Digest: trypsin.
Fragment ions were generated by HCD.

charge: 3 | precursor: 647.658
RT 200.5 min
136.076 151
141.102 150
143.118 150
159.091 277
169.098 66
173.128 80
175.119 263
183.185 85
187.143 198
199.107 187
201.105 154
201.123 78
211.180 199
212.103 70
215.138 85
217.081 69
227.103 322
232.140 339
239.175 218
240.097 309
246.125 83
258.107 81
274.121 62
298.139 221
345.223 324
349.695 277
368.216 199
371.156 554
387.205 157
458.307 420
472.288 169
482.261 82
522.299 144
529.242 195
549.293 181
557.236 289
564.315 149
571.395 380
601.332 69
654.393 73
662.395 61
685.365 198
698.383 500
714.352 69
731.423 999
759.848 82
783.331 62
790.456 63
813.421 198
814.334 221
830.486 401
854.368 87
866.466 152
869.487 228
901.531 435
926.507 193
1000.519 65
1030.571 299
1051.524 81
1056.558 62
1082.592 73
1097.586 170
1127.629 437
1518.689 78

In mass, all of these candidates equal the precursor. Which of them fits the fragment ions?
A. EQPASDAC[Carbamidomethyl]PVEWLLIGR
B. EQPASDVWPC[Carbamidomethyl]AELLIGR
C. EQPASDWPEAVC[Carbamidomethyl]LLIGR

Final answer: C, EQPASDWPEAVC[Carbamidomethyl]LLIGR.

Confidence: 0.99
Assignments:
* 175.119 = y1
* 232.140 = y2
* 345.223 = y3
* 458.307 = y4
* 571.395 = y5
* 731.423 = y6
* 830.486 = y7
* 901.531 = y8
* 1030.571 = y9
* 1127.629 = y10
* 564.315 = y10²⁺
* 258.107 = b2
* 814.334 = b7
* 240.097 = b2-H2O
* 141.102 = internal-PA-CO
* 169.098 = internal-PA
* 199.107 = internal-PE-CO
* 227.103 = internal-PE
* 246.125 = internal-C[Carbamidomethyl]L-CO
* 274.121 = internal-C[Carbamidomethyl]L
* 298.139 = internal-PEA
* 371.156 = internal-PASD
* 387.205 = internal-C[Carbamidomethyl]LL
* 557.236 = internal-PASDW
* 159.091 = W immonium